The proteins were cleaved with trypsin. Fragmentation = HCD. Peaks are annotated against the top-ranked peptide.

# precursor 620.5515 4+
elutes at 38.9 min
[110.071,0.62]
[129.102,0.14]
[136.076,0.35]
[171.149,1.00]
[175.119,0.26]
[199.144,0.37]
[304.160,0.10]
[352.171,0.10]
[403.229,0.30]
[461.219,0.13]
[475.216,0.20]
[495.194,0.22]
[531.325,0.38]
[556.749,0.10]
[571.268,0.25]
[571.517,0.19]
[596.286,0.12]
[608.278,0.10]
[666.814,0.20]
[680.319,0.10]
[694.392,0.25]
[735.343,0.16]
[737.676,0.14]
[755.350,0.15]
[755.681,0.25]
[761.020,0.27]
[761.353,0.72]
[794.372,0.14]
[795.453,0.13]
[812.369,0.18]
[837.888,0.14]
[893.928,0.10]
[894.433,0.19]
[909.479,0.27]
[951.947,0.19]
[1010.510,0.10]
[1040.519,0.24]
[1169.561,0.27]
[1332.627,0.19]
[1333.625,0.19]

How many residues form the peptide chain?
It has 21 residues.

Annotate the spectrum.
175.119 [y1 +R]; 304.160 [y2 +E]; 403.229 [y3 +V]; 531.325 [y4 +K]; 694.392 [y5 +Y]; 909.479 [y7 +NT]; 1040.519 [y8 +M]; 1169.561 [y9 +E]; 1332.627 [y10 +Y]; 666.814 [y10(2+)]; 735.343 [y11(2+) +H]; 893.928 [y14(2+) +IGF]; 596.286 [y14(3+)]; 680.319 [y16(3+) +HD]; 761.020 [y19(3+) +AGN]; 199.144 [b2 +VV]; 1010.510 [b10]; 171.149 [a2]; 110.071 [immonium H]; 136.076 [immonium Y]; 761.353 [y19(3+) iso1]; 894.433 [y14(2+) iso1]; 1333.625 [y10 iso1]

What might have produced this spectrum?
1) VVAGNHDIGFHYEMNTYKVER (0.99)

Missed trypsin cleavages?
1 altogether: after K18.

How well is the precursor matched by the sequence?
The deviation from the calculated m/z of 620.5510 is +0.8 ppm.

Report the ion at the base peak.
Identity of m/z 171.149: a2 - the first 2 residues (VV), charge 1+, minus CO.

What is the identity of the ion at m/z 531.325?
Ion: y4. m/z: 531.325. Corresponds to the last 4 residues (KVER), charge 1+.